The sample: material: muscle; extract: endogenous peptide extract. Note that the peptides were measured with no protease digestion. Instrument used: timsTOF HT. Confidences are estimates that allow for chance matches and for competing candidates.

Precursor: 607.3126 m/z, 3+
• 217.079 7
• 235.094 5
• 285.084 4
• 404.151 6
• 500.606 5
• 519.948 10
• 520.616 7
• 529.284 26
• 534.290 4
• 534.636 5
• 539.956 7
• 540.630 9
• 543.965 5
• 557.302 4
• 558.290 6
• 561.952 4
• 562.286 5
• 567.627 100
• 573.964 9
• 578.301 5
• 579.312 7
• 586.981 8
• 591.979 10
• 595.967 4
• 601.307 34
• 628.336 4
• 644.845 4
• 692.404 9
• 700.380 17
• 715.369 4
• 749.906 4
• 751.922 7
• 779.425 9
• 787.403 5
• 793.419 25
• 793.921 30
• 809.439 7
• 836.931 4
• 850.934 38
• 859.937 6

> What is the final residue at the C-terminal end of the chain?
Threonine, written T.

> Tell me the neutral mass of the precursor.
Take the m/z, subtract 1.00728, multiply what remains by 3, and you get 1818.916 Da.

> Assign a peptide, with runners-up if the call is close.
1) SDDKLRDKAKELWDT (99%)

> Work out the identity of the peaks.
y2 (235.094) | y12^2+ (751.922) | y13^2+ (809.439) | y13^3+ (539.956) | y14^3+ (578.301) | b6 (715.369) | b10^2+ (579.312) | b12^2+ (700.380) | b13^2+ (793.419) | b14^2+ (850.934) | y2-18 (217.079) | parent-18^3+ (601.307) | b13^2+ 13C (793.921)